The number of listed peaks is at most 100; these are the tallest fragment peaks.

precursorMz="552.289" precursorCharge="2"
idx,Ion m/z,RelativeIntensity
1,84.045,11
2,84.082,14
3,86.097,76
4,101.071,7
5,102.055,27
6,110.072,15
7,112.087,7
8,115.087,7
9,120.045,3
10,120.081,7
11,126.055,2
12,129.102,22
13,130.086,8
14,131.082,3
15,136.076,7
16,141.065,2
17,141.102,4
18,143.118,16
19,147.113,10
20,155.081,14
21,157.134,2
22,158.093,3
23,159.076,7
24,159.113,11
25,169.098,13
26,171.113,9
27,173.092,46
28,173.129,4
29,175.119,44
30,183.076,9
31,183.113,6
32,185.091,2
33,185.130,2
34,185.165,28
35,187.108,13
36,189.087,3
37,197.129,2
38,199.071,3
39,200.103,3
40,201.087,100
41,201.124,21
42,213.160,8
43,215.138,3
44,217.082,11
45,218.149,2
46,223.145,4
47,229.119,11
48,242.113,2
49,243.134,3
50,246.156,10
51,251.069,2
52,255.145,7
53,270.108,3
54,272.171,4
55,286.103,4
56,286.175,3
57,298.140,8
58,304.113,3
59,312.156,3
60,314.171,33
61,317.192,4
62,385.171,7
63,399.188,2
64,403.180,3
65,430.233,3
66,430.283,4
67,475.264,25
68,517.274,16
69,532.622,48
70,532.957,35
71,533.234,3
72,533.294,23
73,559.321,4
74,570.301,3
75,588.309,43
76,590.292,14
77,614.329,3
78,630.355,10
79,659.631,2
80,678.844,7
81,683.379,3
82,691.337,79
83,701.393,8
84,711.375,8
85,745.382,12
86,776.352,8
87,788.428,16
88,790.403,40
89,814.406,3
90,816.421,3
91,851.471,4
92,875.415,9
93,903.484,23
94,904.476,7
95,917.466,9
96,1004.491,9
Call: VSESIASGTPR
Conf.: almost certain, 99%
PTMs: none | Formula: C45H78N14O18 | Calculated monoisotopic mass: 1102.5619 Da | Matched intensity: 29% | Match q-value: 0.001 | Taxon: Myxococcus xanthus
What each peak is:
  175.12 y1+
  272.17 y2+
  430.23 y4+
  517.27 y5+
  588.31 y6+
  701.39 y7+
  788.43 y8+
  917.47 y9+
  1004.49 y10+
  187.11 b2+
  403.18 b4+
  158.09 y1-NH3+
  255.15 y2-NH3+
  570.30 y6-H2O+
  683.38 y7-H2O+
  169.10 b2-H2O+
  298.14 b3-H2O+
  385.17 b4-H2O+
  814.41 b9-H2O+
  159.11 a2+
  286.10 SES-H2O internal
  304.11 SES internal
  84.05 immonium E-H2O
  86.10 immonium L/I
  102.06 immonium E
  112.09 immonium R-NH3

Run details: In terms of species, the sample is from Myxococcus xanthus DK 1622. Conditions of this sample: strain: DK1622 derivative. Cleaved with trypsin. Measurements were performed with Q Exactive as the instrument.